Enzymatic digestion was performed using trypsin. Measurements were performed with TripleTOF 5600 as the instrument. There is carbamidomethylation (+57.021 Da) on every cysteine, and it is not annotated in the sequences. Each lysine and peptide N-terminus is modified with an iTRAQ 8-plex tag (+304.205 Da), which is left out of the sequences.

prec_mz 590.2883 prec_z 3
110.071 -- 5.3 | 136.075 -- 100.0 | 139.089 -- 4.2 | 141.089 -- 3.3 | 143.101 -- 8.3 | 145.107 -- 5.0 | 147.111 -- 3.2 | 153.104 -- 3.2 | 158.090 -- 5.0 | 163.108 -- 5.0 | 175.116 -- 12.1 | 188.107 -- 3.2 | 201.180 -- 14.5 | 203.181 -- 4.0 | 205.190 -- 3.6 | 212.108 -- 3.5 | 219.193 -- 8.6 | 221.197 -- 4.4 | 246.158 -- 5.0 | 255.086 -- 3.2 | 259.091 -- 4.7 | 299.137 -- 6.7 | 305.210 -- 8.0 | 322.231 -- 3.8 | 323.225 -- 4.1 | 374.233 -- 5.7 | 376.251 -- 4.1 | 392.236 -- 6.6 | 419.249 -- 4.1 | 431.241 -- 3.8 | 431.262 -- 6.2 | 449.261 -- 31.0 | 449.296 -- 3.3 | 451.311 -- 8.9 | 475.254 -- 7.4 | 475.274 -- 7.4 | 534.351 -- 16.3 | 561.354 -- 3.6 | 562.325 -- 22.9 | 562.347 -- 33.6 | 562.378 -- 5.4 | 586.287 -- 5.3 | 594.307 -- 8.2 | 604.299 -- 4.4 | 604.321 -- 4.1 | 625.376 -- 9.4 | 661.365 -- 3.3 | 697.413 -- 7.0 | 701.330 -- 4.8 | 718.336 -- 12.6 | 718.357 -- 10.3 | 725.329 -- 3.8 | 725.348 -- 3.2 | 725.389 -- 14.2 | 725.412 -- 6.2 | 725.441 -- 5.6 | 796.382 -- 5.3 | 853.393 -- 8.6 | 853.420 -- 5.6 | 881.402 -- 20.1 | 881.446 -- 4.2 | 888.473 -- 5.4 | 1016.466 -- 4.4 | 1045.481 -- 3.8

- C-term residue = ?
  Arginine (R)

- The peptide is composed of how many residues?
  Its length is 12 residues.

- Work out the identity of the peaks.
  immonium Y: 136.075
b3: 562.347
b2: 449.261
y7: 881.402
a3: 534.351
y1: 175.116
y6: 718.357
whole tag: 305.210
y4: 475.254
a4: 697.413
b1: 392.236
b4: 725.412
b2-H2O: 431.262
b5: 888.473
y5-H2O: 586.287
y2: 246.158
y1-NH3: 158.090
y6-NH3: 701.330
y5: 604.299

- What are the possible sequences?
    SGIYYYNETQAR (near certain)
Further peaks fit a co-eluting peptide: DSSMAGYMSSK (3+, m/z 591.29): y1 451.311, y3 625.376, b4 725.329, b5 796.382, b6 853.393, b7 1016.466